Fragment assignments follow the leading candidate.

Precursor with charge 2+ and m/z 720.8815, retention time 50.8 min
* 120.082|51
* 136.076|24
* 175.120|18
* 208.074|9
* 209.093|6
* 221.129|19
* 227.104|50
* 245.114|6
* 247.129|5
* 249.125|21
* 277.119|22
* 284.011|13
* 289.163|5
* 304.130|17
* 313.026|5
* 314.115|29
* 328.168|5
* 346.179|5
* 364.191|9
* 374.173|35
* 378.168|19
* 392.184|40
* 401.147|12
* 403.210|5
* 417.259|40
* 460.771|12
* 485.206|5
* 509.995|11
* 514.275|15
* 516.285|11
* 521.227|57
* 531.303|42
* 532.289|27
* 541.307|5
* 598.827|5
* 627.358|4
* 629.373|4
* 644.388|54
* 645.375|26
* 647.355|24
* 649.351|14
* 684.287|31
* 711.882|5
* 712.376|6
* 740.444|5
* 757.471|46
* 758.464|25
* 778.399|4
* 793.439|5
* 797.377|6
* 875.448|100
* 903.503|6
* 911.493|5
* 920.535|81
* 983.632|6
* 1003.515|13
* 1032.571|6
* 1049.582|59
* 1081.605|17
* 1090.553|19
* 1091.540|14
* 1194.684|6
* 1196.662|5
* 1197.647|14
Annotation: Imm-F = 120.082; Imm-Y = 136.076; int. TF-CO = 221.129; b2-H2O = 227.104; b2 = 245.114; int. TF = 249.125; int. FE = 277.119; a3 = 364.191; b3-H2O = 374.173; int. TFE = 378.168; b3 = 392.184; y3 = 417.259; y7^2 = 460.771; y4-NH3 = 514.275; y8-H2O^2 = 516.285; b4 = 521.227; y4 = 531.303; y9^2 = 598.827; y5-NH3 = 627.358; y5 = 644.388; y10^2 = 649.351; b5 = 684.287; precursor-H2O^2 = 711.882; y6-NH3 = 740.444; y6 = 757.471; b6 = 797.377; y7-NH3 = 903.503; y7 = 920.535; y8 = 1049.582
Assignment: [+42.0106]-TTFEYLINNRK
Chance of being right: 99%
PTMs: acetylation on the N-terminus
Monoisotopic mass: 1439.7409 Da
Precursor error: +5.2 ppm
Share of listed intensity explained: 62%
From protein: Palmitoyltransferase ZDHHC11 (ZDHHC11, Q9H8X9)
Position in protein: 267-277
Organism: Homo sapiens
Observed mass: 1439.748 Da

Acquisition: Sample: Homo sapiens. Fragmentation was done with HCD.